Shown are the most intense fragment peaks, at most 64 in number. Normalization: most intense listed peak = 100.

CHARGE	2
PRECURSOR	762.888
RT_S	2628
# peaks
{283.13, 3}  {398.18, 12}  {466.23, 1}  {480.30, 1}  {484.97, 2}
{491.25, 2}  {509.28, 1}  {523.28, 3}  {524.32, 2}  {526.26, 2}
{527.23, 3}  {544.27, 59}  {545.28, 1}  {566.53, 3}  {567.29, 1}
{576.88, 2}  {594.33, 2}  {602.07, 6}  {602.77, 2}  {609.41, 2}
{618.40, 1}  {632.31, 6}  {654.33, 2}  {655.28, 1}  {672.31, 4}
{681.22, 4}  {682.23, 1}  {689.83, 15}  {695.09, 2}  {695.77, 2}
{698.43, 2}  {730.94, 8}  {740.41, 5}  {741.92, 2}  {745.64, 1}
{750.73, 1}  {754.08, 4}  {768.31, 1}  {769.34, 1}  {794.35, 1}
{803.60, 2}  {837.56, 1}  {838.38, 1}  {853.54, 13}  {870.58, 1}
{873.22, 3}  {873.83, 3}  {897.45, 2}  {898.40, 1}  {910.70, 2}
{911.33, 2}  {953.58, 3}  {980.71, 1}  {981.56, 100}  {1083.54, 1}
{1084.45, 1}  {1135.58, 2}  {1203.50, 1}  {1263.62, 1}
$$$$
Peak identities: b(6)++ 491.25 | y(5)-H2O 526.26 | y(5)-NH3 527.23 | y(5) 544.27 | y(5) isotope 545.28 | b(3) 609.41 | y(6) 672.31 | b(10)++ 689.83 | b(4) 740.41 | p-H2O++ 754.08 | b(5) 853.54 | a(6) 953.58 | b(6) 981.56
Best hit: (tmt)-IHEMLQPGQDQ
How sure: near certain
Could also be: none in contention
Chemical formula: C62[13C]4H106N17[15N]O21S
Theoretical neutral mass: 1523.7605 Da
Explained intensity: 67%
Backbone bonds with an ion: 5 of 10
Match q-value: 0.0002
Protein: Apolipoprotein L2 (APOL2, Q9BQE5)
Protein positions: 327-337
Organism: Homo sapiens
Measured neutral mass: 1523.761 Da
Order not shown by the fragments: I1-E3, P7-D10

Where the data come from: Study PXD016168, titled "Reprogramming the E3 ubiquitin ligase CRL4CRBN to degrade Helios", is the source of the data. The sample originates from Homo sapiens. The sample: run type: fraction series; strain: Jurkat; material: cells; health: T-cell acute lymphoblastic leukemia cell line; time: 4 hours; tmt channels: vehicle (DMSO) x3, ALV1 1 µM, ALV2 1 µM; fraction: 4. Digested with trypsin. The measurements used Orbitrap Fusion Lumos as the mass spectrometer and CID for fragmentation. Fragment m/z values are accurate only to about 0.5.